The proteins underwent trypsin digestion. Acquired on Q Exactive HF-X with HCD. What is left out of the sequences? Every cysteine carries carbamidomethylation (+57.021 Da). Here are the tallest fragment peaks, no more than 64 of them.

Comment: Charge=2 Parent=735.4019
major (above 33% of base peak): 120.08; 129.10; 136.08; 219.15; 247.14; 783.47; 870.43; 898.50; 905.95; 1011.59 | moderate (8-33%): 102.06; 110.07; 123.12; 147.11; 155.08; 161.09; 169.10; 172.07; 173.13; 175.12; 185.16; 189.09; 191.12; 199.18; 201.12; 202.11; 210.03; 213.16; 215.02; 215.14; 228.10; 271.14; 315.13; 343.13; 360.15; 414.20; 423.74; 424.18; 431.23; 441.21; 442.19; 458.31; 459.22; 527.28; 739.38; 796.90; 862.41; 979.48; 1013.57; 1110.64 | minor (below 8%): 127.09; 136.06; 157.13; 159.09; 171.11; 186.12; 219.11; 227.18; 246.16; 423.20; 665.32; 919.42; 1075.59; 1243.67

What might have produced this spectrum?
STGNVIDPLDLVAR 0.99

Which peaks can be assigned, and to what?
{"y7": 783.47, "y9": 1011.59, "y8": 898.50, "y1": 175.12, "b5": 459.22, "b4": 360.15, "b5-17": 442.19, "b2": 189.09, "a5": 431.23, "y4": 458.31, "y10": 1110.64, "int(GNV)": 271.14, "b5-18": 441.21, "b4-17": 343.13, "a2": 161.09, "b3-18": 228.10, "y2": 246.16}

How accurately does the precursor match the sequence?
+0.5 ppm, based on a calculated m/z of 735.4016.

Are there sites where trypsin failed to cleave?
Missed sites: 0.